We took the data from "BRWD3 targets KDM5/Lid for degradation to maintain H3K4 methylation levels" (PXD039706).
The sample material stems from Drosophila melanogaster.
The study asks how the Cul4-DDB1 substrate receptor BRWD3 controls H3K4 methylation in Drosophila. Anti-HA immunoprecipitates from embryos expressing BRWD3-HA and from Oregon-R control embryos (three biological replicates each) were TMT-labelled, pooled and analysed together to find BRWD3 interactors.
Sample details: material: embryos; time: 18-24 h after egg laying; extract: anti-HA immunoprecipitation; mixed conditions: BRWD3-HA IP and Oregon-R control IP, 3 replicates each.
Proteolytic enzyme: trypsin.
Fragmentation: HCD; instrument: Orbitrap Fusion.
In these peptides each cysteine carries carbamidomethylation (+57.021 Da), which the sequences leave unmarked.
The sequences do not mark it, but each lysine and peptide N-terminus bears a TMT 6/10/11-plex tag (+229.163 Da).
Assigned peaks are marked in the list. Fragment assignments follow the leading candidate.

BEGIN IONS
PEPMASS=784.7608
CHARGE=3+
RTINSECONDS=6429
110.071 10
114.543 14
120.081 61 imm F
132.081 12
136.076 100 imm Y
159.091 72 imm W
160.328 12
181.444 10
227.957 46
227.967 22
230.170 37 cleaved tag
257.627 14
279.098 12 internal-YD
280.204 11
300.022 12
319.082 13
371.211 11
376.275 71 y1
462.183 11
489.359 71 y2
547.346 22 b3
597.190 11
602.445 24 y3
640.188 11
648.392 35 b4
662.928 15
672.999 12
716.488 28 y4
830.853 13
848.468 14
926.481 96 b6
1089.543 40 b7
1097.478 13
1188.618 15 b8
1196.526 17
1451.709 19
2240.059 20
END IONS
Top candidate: LGFTYDYVFDWNLLK
Posterior probability: 0.99
Elemental formula: C110[13C]8H168N20[15N]2O28 | Precursor error: -0.1 ppm | Matched intensity: 67% | Backbone bonds with an ion: 9 of 14 | Protein's organism: Drosophila melanogaster | Order not shown by the fragments: L1-F3, Y5-D6, F9-W11